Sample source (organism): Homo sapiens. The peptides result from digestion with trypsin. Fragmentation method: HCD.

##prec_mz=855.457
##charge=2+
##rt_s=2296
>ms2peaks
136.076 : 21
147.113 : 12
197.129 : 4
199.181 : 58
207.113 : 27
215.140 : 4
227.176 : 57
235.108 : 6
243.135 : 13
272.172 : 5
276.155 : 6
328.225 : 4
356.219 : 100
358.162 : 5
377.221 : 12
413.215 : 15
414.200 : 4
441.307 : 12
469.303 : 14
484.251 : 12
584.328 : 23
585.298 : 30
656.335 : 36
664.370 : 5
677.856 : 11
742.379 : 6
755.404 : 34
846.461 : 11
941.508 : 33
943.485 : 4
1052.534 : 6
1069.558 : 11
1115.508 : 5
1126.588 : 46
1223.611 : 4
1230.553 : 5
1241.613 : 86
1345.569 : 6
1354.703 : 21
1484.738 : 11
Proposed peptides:
* IIEIN[Deamidated]GQSVVATAHEK, 99%
Calculated monoisotopic mass: 1708.8996 Da
Cleavages seen: 13 of 15
Source protein: Amyloid-beta A4 precursor protein-binding family A member 2 (APBA2, Q99767)
Order not fixed by the main ion series: S8-V9
Fragment annotation: y1 (147.113) | a2 (199.181) | int(IE-CO) (215.140) | b2 (227.176) | int(IE) (243.135) | y2 (276.155) | a3 (328.225) | b3 (356.219) | int(EIN[Deamidated]) (358.162) | y3 (413.215) | int(IN[Deamidated]GQ) (414.200) | a4 (441.307) | b4 (469.303) | y4 (484.251) | b5 (584.328) | y5 (585.298) | y6 (656.335) | y13^2 (677.856) | y14^2 (742.379) | y7 (755.404) | prec-H2O^2 (846.461) | y9 (941.508) | y10-NH3 (1052.534) | y10 (1069.558) | y11 (1126.588) | y12-H2O (1223.611) | y12 (1241.613) | y13 (1354.703)